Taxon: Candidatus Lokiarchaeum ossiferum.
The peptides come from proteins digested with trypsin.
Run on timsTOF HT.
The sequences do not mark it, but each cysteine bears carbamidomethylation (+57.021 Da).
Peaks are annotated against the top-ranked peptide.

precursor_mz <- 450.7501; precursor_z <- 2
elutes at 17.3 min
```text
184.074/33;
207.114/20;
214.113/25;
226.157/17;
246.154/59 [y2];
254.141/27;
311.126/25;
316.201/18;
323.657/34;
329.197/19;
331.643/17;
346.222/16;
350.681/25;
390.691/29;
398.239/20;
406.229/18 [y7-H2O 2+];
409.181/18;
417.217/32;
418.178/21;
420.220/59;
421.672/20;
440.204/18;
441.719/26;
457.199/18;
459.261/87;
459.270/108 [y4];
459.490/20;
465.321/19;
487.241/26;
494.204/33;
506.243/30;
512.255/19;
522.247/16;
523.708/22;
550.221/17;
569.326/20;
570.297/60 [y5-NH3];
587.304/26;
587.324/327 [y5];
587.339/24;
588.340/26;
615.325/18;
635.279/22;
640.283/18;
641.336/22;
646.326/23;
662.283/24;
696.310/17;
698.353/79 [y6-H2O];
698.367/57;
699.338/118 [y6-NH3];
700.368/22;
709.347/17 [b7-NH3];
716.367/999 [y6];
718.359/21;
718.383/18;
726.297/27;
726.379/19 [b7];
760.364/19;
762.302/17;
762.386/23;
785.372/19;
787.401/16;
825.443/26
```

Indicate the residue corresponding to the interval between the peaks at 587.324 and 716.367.
The residue mass of glutamate (E) is 129.043, which matches the gap of 129.043.

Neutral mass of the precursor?
899.486 Da, the result of (m/z minus 1.00728) times 2.

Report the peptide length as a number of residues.
It has 8 residues.

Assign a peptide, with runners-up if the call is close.
AIEQNVAR
Estimated probability: 99%
Alternative assignments: none close

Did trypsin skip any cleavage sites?
Missed cleavages: none.